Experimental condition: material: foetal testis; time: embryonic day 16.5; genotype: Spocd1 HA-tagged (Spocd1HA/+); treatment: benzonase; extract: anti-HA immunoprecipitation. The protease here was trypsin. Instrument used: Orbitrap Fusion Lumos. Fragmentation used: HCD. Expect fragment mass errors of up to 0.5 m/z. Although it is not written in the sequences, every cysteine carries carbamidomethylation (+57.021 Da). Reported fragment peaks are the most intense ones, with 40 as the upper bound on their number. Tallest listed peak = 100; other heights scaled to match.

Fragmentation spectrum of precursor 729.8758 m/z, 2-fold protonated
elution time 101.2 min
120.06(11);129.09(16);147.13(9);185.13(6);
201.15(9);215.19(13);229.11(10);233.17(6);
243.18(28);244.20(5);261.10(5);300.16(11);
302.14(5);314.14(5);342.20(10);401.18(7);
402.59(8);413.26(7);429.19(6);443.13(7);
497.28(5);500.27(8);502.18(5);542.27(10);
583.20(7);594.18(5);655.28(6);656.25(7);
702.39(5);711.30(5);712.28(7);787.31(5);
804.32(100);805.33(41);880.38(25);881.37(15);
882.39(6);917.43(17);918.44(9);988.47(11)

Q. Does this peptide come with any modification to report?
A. None.

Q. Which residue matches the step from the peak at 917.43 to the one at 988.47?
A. The step is 71.04; alanine (A) has residue mass 71.04 and matches it.

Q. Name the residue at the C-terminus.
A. Arginine, i.e. R.

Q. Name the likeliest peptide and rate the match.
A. {"LEVEALPLQMCR": "99%"}

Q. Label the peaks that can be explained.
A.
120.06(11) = none;129.09(16) = none;147.13(9) = none;185.13(6) = none;
201.15(9) = none;215.19(13) = a2;229.11(10) = none;233.17(6) = none;
243.18(28) = b2;244.20(5) = none;261.10(5) = none;300.16(11) = none;
302.14(5) = none;314.14(5) = a3;342.20(10) = b3;401.18(7) = none;
402.59(8) = y6^2;413.26(7) = none;429.19(6) = none;443.13(7) = none;
497.28(5) = none;500.27(8) = none;502.18(5) = none;542.27(10) = b5;
583.20(7) = none;594.18(5) = y4;655.28(6) = b6;656.25(7) = none;
702.39(5) = none;711.30(5) = none;712.28(7) = none;787.31(5) = y6-NH3;
804.32(100) = y6;805.33(41) = y6 iso1;880.38(25) = none;881.37(15) = none;
882.39(6) = none;917.43(17) = y7;918.44(9) = y7 iso1;988.47(11) = y8

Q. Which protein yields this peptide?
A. Obscurin-like protein 1 (Obsl1, D3YYU8), residues 1709 to 1720 (not unique: other genes encoding it, 1).